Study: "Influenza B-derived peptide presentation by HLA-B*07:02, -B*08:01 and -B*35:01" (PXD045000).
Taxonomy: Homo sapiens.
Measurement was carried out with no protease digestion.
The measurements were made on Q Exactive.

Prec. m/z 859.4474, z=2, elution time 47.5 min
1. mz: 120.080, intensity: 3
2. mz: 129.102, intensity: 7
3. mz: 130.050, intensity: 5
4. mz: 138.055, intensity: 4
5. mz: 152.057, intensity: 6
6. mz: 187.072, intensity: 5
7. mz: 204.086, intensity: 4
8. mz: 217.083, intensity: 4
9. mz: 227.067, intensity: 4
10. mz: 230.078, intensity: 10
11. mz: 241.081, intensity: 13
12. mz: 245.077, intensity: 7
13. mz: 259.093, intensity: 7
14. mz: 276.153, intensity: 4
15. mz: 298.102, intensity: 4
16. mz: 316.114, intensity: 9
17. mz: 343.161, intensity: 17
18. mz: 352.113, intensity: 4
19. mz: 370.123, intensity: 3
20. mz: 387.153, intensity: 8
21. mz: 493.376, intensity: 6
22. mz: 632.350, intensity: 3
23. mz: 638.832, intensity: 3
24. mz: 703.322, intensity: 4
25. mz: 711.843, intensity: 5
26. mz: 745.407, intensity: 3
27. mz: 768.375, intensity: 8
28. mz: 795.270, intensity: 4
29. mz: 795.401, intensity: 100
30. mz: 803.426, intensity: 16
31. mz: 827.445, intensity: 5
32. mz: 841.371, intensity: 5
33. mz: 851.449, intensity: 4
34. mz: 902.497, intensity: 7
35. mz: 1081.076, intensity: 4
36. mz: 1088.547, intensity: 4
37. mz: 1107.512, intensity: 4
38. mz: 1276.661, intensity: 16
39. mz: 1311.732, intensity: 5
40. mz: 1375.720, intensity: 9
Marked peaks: y2 = 276.153; y7 = 803.426; y8 = 902.497; y11 = 1276.661; y11²⁺ = 638.832; y12 = 1375.720; b2 = 230.078; b3 = 343.161; y1-H2O = 130.050; y12-CH4SO = 1311.732; prec-CH4SO²⁺ = 827.445
Proposed sequence: NDIVNM(ox)LVGNKIDKE - 99%
Monoisotopic mass: 1716.8716 Da; Intensity explained: 29%; Bonds covered: 6 of 14; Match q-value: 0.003; Protein match: Ras-related protein Rab-18 (RAB18, Q9NP72); Residues: 113-127; Measured neutral mass: 1716.880 Da